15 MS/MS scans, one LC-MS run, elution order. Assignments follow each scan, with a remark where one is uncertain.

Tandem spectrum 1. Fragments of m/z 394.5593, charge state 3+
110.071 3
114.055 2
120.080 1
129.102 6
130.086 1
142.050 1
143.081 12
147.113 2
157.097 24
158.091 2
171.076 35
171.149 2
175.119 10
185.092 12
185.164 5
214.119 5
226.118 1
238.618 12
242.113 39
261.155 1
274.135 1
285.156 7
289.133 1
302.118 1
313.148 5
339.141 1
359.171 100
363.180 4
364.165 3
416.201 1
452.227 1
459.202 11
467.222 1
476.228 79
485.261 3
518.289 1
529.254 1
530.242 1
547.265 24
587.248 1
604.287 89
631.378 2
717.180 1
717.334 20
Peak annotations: 147.11 -> y(1) +K | 261.16 -> y(2) +N | 518.29 -> y(4) +KE | 631.38 -> y(5) +L | 485.26 -> y(9)++ | 129.10 -> y(1)-H2O | 130.09 -> y(1)-NH3 | 185.16 -> a(2) | 110.07 -> imm(H)
Putative peptide: LVGGSHLKENK (0.80)

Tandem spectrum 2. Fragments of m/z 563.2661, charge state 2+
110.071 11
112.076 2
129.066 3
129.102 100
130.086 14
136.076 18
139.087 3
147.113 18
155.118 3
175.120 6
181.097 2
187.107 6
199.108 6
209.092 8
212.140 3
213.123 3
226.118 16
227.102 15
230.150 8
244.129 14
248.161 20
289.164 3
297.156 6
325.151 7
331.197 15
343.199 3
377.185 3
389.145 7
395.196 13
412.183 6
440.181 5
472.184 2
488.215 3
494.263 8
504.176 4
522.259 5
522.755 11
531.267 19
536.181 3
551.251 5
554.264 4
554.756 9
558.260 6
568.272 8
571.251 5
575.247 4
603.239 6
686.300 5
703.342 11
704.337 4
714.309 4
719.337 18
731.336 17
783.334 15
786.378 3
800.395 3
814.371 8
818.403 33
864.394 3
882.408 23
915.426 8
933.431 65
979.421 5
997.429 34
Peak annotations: 147.11 -> y(1) +K | 248.16 -> y(2) +T | 395.20 -> y(3) +M[+15.9949] | 558.26 -> y(4) +Y | 783.33 -> y(7) +D[-18.0106]GA | 882.41 -> y(8) +V | 997.43 -> y(9) +D | 244.13 -> b(2) +KD | 343.20 -> b(3) +V | 568.27 -> b(6) +D[-18.0106]GA | 731.34 -> b(7) +Y | 979.42 -> b(9) +M[+15.9949]T | 129.10 -> y(1)-H2O | 130.09 -> y(1)-NH3 | 230.15 -> y(2)-H2O | 331.20 -> y(3)-CH4SO | 377.19 -> y(3)-H2O | 494.26 -> y(4)-CH4SO | 719.34 -> y(7)-CH4SO | 818.40 -> y(8)-CH4SO | 864.39 -> y(8)-H2O | 933.43 -> y(9)-CH4SO | 226.12 -> b(2)-H2O | 227.10 -> b(2)-NH3 | 551.25 -> b(6)-NH3 | 714.31 -> b(7)-NH3 | 814.37 -> b(8)-CH4SO | 915.43 -> b(9)-CH4SO | 703.34 -> a(7) | 531.27 -> parent-CH4SO++ | 554.26 -> parent-H2O++ | 554.76 -> parent-NH3++ | 325.15 -> int VD[-18.0106]GA | 389.15 -> int D[-18.0106]GAY | 136.08 -> imm(Y)
Putative peptide: KDVD[-18.0106]GAYM[+15.9949]TK (0.85)

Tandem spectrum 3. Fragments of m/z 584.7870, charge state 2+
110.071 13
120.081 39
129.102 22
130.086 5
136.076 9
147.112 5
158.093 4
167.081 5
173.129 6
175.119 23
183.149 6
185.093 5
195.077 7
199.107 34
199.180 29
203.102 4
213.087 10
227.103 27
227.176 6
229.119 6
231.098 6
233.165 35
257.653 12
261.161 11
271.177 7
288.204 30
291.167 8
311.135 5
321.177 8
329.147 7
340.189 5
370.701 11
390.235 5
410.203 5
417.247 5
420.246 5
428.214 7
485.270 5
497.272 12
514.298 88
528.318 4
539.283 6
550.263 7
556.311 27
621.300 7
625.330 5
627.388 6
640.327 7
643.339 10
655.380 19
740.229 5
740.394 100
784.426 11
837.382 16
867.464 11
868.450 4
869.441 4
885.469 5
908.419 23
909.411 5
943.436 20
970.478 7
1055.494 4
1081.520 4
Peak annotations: 147.11 -> y(1) +K | 291.17 -> y(3) +GS | 390.24 -> y(4) +V | 550.26 -> y(5) +C[+57.0215] | 621.30 -> y(6) +A | 837.38 -> y(8) +SE | 908.42 -> y(9) +A | 1055.49 -> y(10) +F | 261.16 -> b(2) +LF | 129.10 -> y(1)-H2O | 130.09 -> y(1)-NH3 | 233.17 -> a(2) | 120.08 -> imm(F)
Putative peptide: LFASEAC[+57.0215]VGSK (0.98)

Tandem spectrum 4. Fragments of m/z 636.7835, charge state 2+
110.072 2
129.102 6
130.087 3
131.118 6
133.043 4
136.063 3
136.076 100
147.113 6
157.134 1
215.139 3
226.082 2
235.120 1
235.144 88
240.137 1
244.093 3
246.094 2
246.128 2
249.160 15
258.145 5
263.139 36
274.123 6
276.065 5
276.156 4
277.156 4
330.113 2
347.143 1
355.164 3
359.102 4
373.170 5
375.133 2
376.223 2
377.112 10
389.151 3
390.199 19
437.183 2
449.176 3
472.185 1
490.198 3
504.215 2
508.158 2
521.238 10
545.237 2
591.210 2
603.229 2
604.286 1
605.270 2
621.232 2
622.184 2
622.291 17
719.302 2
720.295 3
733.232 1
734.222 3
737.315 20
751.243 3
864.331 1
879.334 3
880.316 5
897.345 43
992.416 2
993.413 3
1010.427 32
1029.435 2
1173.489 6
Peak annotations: 147.11 -> y(1) +K | 276.16 -> y(2) +E | 390.20 -> y(3) +N | 521.24 -> y(4) +M | 622.29 -> y(5) +T | 737.32 -> y(6) +D | 897.35 -> y(7) +C[+57.0215] | 449.18 -> y(7)++ | 1010.43 -> y(8) +L | 1173.49 -> y(9) +Y | 263.14 -> b(2) +VY | 376.22 -> b(3) +L | 129.10 -> y(1)-H2O | 130.09 -> y(1)-NH3 | 258.15 -> y(2)-H2O | 373.17 -> y(3)-NH3 | 504.22 -> y(4)-NH3 | 719.30 -> y(6)-H2O | 720.30 -> y(6)-NH3 | 879.33 -> y(7)-H2O | 880.32 -> y(7)-NH3 | 992.42 -> y(8)-H2O | 235.14 -> a(2) | 226.08 -> int NE-H2O | 244.09 -> int NE | 246.13 -> int LC[+57.0215]-CO | 249.16 -> int YL-CO | 274.12 -> int LC[+57.0215] | 276.07 -> int C[+57.0215]D | 277.16 -> int YL | 359.10 -> int C[+57.0215]DT-H2O | 375.13 -> int MNE | 377.11 -> int C[+57.0215]DT | 389.15 -> int LC[+57.0215]D | 437.18 -> int YLC[+57.0215] | 490.20 -> int LC[+57.0215]DT | 133.04 -> imm(C(cam)) | 136.08 -> imm(Y)
Putative peptide: VYLC[+57.0215]DTMNEK (0.99)

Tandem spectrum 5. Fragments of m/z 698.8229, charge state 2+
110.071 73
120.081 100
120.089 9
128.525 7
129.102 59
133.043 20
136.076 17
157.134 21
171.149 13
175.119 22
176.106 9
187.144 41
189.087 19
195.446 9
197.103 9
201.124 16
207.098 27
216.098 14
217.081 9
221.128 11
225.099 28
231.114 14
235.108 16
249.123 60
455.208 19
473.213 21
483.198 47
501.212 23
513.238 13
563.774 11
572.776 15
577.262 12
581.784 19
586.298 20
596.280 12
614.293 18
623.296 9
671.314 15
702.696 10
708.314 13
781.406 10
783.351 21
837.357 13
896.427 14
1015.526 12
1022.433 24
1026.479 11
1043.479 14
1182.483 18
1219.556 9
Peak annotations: 207.10 -> y(2) +TS | 783.35 -> y(7) | 501.21 -> b(4) | 614.29 -> b(5) +L | 671.31 -> b(6) +G | 1043.48 -> b(9) +KED | 189.09 -> y(2)-H2O | 708.31 -> y(6)-H2O | 483.20 -> b(4)-H2O | 596.28 -> b(5)-H2O | 781.41 -> b(7)-H2O | 513.24 -> b(9)-H2O++ | 249.12 -> a(2) | 473.21 -> a(4) | 586.30 -> a(5) | 197.10 -> int SH-CO | 225.10 -> int SH | 235.11 -> int FS | 110.07 -> imm(H) | 120.08 -> imm(F)
Putative peptide: EFSHLGKEDFTS (0.85)

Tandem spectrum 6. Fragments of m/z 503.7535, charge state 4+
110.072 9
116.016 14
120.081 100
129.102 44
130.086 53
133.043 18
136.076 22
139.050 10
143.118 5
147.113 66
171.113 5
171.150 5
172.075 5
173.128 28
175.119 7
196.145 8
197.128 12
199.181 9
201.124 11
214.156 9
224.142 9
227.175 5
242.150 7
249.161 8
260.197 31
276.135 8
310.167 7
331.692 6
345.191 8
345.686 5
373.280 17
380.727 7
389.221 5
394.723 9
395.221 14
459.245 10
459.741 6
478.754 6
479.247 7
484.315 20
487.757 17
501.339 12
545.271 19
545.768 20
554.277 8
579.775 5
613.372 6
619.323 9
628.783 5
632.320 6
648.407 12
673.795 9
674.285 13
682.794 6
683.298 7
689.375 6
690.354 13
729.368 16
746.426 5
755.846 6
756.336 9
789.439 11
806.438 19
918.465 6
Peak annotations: none
Putative peptide: none found

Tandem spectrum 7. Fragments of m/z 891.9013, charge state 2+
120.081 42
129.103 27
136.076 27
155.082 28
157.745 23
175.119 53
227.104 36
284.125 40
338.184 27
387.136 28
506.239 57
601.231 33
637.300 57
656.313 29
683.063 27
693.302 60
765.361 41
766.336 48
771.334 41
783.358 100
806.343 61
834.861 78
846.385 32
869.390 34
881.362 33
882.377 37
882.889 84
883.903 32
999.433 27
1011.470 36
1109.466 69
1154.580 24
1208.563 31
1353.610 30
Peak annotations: 175.12 -> y(1) +R | 338.18 -> y(2) +Y | 783.36 -> y(5) +EC[+57.0215]R | 1011.47 -> y(7) +ID | 506.24 -> y(7)++ | 693.30 -> y(10)++ +C[+57.0215]VD | 806.34 -> y(12)++ +PE | 834.86 -> y(13)++ +G | 656.31 -> b(6) | 771.33 -> b(7) +D | 999.43 -> b(9) +ID | 637.30 -> y(4)-NH3 | 766.34 -> y(5)-NH3 | 881.36 -> y(6)-NH3 | 1109.47 -> y(8)-NH3 | 882.89 -> parent-NH3++ | 155.08 -> int GP | 227.10 -> int PE | 284.13 -> int GPE | 387.14 -> int PEC[+57.0215] | 601.23 -> int PEC[+57.0215]VD | 136.08 -> imm(Y)
Putative peptide: IGPEC[+57.0215]VDIDEC[+57.0215]RYR with an M+1 precursor (0.99)

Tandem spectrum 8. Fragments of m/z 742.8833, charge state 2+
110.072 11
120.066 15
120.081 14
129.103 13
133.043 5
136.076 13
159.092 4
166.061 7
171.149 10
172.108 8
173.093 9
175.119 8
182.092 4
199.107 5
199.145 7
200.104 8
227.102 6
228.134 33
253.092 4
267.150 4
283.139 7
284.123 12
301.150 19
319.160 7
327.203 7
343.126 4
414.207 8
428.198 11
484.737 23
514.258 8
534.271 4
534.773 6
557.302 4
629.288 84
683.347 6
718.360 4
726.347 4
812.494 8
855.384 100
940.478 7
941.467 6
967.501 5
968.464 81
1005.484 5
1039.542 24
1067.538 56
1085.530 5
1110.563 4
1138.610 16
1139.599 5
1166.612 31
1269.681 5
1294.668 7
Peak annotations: 120.07 -> y(1) +T | 319.16 -> y(3) +QA | 514.26 -> b(4) | 629.29 -> b(5) +D | 726.35 -> b(6) +P | 855.38 -> b(7) +E | 428.20 -> b(7)++ | 968.46 -> b(8) +I | 484.74 -> b(8)++ | 1067.54 -> b(9) +V | 534.27 -> b(9)++ | 1166.61 -> b(10) +V | 1294.67 -> b(11) +Q | 683.35 -> b(12)++ +A | 173.09 -> y(2)-H2O | 301.15 -> y(3)-H2O | 940.48 -> a(8) | 1039.54 -> a(9) | 1138.61 -> a(10) | 171.15 -> int VV-CO | 172.11 -> int QA-CO | 199.11 -> int PE-CO | 199.15 -> int VV | 200.10 -> int QA | 227.10 -> int PE | 228.13 -> int VQ | 327.20 -> int VVQ
Putative peptide: RDIEDPEIVVQAT (0.99)

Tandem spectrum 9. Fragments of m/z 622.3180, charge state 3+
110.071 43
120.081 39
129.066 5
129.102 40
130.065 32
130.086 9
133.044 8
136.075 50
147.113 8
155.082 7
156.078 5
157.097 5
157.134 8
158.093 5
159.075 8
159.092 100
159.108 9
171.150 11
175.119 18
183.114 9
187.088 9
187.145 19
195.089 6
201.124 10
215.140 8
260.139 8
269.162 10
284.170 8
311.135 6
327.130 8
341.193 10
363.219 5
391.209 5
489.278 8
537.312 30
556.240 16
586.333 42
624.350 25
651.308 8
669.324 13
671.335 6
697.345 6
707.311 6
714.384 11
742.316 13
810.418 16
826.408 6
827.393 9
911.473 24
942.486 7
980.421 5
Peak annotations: 147.11 -> y(1) +K | 284.17 -> y(2) +H | 341.19 -> y(3) +G | 537.31 -> y(5) +PV | 269.16 -> y(5)++ | 624.35 -> y(6) +S | 810.42 -> y(7) +W | 911.47 -> y(8) +T | 669.32 -> b(6) | 129.10 -> y(1)-H2O | 130.09 -> y(1)-NH3 | 651.31 -> b(6)-H2O | 327.13 -> int PN[+0.9840]N | 391.21 -> int PVGH | 556.24 -> int PN[+0.9840]NTQ | 742.32 -> int PN[+0.9840]NTQW | 110.07 -> imm(H) | 159.09 -> imm(W)
Putative peptide: IPN[+0.9840]NTQWVTWSPVGHK (0.35) or IPNN[+0.9840]TQWVTWSPVGHK (0.35) or IPNNTQ[+0.9840]WVTWSPVGHK (0.15)

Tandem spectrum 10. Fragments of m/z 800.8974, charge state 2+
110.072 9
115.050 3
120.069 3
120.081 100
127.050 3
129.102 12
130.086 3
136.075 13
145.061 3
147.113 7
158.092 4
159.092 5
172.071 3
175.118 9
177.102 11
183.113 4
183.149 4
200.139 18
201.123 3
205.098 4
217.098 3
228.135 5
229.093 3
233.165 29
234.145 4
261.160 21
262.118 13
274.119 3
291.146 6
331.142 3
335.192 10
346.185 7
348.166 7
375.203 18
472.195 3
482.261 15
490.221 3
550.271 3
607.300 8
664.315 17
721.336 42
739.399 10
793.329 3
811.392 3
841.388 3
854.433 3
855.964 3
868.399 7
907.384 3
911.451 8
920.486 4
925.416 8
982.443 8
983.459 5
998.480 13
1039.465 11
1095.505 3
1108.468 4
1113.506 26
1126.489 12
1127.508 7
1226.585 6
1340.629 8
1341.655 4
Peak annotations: 147.11 -> y(1) +K | 234.15 -> y(2) +S | 335.19 -> y(3) +T | 482.26 -> y(4) +F | 739.40 -> y(7) +GSI | 854.43 -> y(8) +N[+0.9840] | 911.45 -> y(9) +G | 998.48 -> y(10) +S | 1113.51 -> y(11) +D | 1226.59 -> y(12) +I | 1340.63 -> y(13) +N | 261.16 -> b(2) +IF | 375.20 -> b(3) +N | 129.10 -> y(1)-H2O | 130.09 -> y(1)-NH3 | 1095.51 -> y(11)-H2O | 233.17 -> a(2) | 127.05 -> int SG-H2O | 145.06 -> int SG | 183.11 -> int SI-H2O | 200.14 -> int NI-CO | 201.12 -> int SI | 228.14 -> int NI | 262.12 -> int FN | 120.08 -> imm(F)
Putative peptide: IFNIDSGN[+0.9840]GSIFTSK (0.99)

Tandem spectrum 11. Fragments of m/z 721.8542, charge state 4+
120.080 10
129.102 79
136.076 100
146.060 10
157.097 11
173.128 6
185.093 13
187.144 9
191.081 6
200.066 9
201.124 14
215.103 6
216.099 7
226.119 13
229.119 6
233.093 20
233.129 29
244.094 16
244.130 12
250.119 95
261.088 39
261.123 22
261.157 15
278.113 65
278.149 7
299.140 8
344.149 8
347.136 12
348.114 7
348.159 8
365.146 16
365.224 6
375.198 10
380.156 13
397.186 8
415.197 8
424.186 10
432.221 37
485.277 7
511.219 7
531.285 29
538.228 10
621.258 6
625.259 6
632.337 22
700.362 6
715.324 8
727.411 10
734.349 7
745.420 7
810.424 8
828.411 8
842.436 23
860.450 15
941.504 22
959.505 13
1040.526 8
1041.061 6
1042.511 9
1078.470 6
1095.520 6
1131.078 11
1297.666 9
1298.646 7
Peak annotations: none
Putative peptide: unassigned

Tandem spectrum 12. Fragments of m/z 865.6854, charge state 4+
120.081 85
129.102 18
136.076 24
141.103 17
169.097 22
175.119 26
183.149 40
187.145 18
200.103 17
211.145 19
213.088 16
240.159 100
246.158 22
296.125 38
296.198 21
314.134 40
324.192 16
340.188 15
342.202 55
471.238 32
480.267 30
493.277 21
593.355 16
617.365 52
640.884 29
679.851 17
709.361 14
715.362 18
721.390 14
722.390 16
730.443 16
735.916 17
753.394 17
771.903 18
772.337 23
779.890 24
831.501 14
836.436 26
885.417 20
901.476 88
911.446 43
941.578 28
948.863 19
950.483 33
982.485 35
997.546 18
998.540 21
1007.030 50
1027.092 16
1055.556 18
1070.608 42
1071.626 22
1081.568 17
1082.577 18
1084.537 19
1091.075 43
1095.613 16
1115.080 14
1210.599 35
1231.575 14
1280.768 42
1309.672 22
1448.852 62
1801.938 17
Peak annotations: 175.12 -> y(1) +R | 246.16 -> y(2) +A | 480.27 -> y(4) +PH | 593.36 -> y(5) +L | 753.39 -> y(6) +C[+57.0215] | 911.45 -> y(8) +GT | 982.49 -> y(9) +A | 1081.57 -> y(10) +V | 1210.60 -> y(11) +E | 1309.67 -> y(12) +V | 1801.94 -> y(18) | 901.48 -> y(18)++ | 772.34 -> b(7) | 885.42 -> b(8) +L | 1231.58 -> b(11) +AQF | 836.44 -> y(7)-H2O | 296.13 -> int PDT-H2O | 314.13 -> int PDT | 324.19 -> int LVE-H2O | 342.20 -> int LVE | 493.28 -> int PGPAGL | 120.08 -> imm(F) | 1082.58 -> y(10) M+1
Putative peptide: C[+57.0215]PETLNGLAQFPDTLPGPAGLVEVAGTC[+57.0215]LPHAR with an M+1 precursor (0.90)

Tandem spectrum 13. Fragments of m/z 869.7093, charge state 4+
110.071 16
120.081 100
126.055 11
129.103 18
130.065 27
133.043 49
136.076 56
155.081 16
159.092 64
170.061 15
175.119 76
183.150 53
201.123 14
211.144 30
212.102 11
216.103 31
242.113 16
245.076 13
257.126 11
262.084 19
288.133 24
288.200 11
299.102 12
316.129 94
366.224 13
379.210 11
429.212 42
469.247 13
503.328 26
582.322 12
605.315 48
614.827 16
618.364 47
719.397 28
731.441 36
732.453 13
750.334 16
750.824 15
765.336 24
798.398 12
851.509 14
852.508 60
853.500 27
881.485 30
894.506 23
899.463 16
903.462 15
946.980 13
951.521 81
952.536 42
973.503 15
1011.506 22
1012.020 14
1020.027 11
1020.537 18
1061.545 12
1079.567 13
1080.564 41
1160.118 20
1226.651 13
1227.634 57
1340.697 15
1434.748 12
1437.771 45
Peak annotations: 175.12 -> y(1) +R | 503.33 -> y(4) +SLK | 618.36 -> y(5) +D | 731.44 -> y(6) +I | 366.22 -> y(6)++ | 894.51 -> y(7) +Y | 951.52 -> y(8) +G | 1080.56 -> y(9) +Q[+0.9840] | 1227.63 -> y(10) +F | 1437.77 -> y(12) +PI | 719.40 -> y(12)++ | 316.13 -> b(2) +WE | 429.21 -> b(3) +L | 1020.03 -> b(17)++ | 605.32 -> y(10)-H2O++ | 946.98 -> b(16)-NH3++ | 1011.51 -> b(17)-NH3++ | 288.13 -> a(2) | 183.15 -> int PI-CO | 201.12 -> int SL | 211.14 -> int PI | 257.13 -> int QQ | 262.08 -> int M[+15.9949]N | 120.08 -> imm(F) | 136.08 -> imm(Y) | 159.09 -> imm(W) | 1020.54 -> b(17)++ M+1
Putative peptide: WELLQQM[+15.9949]NVGTRPINLEPIFQ[+0.9840]GYIDSLKR (0.80) or WELLQQMNVGTRP[+15.9949]INLEPIFQ[+0.9840]GYIDSLKR (0.05)

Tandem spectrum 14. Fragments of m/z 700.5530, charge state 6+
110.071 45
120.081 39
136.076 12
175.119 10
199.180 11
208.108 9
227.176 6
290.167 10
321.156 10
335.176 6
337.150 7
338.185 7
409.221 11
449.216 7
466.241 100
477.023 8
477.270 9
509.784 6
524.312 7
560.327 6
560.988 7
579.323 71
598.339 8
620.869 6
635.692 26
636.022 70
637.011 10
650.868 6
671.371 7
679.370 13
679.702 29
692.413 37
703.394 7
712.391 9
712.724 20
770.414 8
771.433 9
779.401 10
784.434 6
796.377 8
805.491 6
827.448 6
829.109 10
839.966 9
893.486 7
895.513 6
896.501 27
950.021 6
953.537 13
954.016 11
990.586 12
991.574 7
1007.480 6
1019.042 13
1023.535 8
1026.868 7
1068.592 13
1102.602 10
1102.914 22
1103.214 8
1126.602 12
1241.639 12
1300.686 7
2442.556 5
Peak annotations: 175.12 -> y(1) +R | 338.19 -> y(2) +Y | 409.22 -> y(3) +A | 466.24 -> y(4) +G | 579.32 -> y(5) +L | 290.17 -> y(5)++ | 692.41 -> y(6) +L | 805.49 -> y(7) +I | 990.59 -> y(9) +NA | 620.87 -> y(11)++ +HI | 950.02 -> y(17)++ | 1023.54 -> y(18)++ +F | 321.16 -> y(2)-NH3 | 449.22 -> y(4)-NH3 | 208.11 -> b(2)-H2O | 337.15 -> b(3)-NH3 | 335.18 -> b(6)-H2O++ | 895.51 -> b(8)-H2O | 896.50 -> b(8)-NH3 | 650.87 -> b(12)-NH3++ | 771.43 -> b(14)-NH3++ | 839.97 -> b(15)-NH3++ | 953.54 -> b(17)-NH3++ | 1019.04 -> b(18)-NH3++ | 1068.59 -> b(19)-NH3++ | 199.18 -> int LL-CO | 227.18 -> int LL | 110.07 -> imm(H) | 120.08 -> imm(F) | 136.08 -> imm(Y)
Putative peptide: QPQPVHLLPLHGIQHLNMVFSN[+0.9840]LTLEHINAILLGAYR (0.65) or QPQPVHLLPLHGIQHLN[+0.9840]MVFSNLTLEHINAILLGAYR (0.10) or QPQPVHLLPLHGIQHLNMVFSNLTLEHINAILLGAYR with an M+1 precursor (0.10) or QPQPVHLLPLHGIQHLNMVFSNLTLEHIN[+0.9840]AILLGAYR (0.05)

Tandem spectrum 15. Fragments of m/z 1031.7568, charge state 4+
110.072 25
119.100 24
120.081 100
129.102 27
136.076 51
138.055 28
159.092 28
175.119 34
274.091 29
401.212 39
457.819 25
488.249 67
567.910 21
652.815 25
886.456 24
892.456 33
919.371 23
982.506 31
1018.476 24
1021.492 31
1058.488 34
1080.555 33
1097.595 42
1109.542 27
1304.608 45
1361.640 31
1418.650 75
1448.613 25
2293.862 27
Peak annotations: 175.12 -> y(1) +R | 401.21 -> y(3) +PE | 488.25 -> y(4) +S | 892.46 -> y(8) | 1021.49 -> y(9) +E | 1304.61 -> y(12) +PDA | 652.82 -> y(12)++ | 1361.64 -> y(13) +G | 1418.65 -> y(14) +G | 1097.60 -> b(10) | 1058.49 -> b(20)-NH3++ | 120.08 -> imm(F) | 136.08 -> imm(Y)
Putative peptide: IPIDDLTMVVYDPDKGSN[+0.9840]GTFLLSLGGPDAEAFSVSPER (0.60)

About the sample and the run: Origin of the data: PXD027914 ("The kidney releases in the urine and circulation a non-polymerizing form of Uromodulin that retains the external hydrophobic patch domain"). The biological material was derived from Homo sapiens. Recorded for this sample: material: urine; method: Orbitrap Exploris 480, FAIMS 3 compensation voltages, 180 min gradient. Cleaved with trypsin. Spectra were acquired by HCD fragmentation.